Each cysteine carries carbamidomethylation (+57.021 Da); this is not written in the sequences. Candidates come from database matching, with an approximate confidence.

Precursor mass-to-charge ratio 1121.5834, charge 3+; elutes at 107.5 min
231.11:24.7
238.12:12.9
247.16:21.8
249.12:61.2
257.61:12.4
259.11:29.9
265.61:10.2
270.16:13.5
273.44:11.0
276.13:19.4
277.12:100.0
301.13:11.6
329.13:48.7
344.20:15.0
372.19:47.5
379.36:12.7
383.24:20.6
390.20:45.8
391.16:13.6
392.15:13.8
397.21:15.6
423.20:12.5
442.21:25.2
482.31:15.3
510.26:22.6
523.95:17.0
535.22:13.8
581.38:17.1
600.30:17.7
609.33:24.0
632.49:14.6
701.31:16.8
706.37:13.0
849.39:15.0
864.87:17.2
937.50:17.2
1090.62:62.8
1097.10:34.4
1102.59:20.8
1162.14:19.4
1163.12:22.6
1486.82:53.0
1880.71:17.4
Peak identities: 249.12 (a2), 259.11 (b2-H2O), 270.16 (y2), 276.13 (int(FQ)), 277.12 (b2), 329.13 (int(PAC)), 372.19 (b3-H2O), 383.24 (y3), 390.20 (b3), 397.21 (int(PEGL)), 423.20 (int(FQF)), 442.21 (int(PACI)), 482.31 (y4), 510.26 (int(PPISD)), 581.38 (y5), 600.30 (b5-H2O), 609.33 (int(PPISDV)), 1090.62 (y10), 1162.14 (y21++), 1486.82 (y14)
Call: EFLLDFQFMPACIQK[Label:13C(6)15N(2)]PEGLPPISDVVLDK[Label:13C(6)15N(2)]
Conf.: probable, 90%
Modifications: a heavy SILAC label on K15 and a heavy SILAC label on K29; Chemical formula: C143[13C]12H240N30[15N]4O44S2; Mass error: -0.9 ppm; Explained intensity: 64%; Cleavages seen: 9 of 28; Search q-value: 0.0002; Protein: Eukaryotic translation initiation factor 4 gamma 3 (EIF4G3, O43432); Position in protein: 627-655; Observed mass: 3361.728 Da

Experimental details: The sample comes from Homo sapiens. The sample: strain: HEK293; material: cells; extract: streptavidin pulldown; silac mix: light naive cells vs heavy SBP-tagged eIF4A1-expressing cells. Enzymatic digestion was performed using trypsin. Mass spectrometer used: Q Exactive.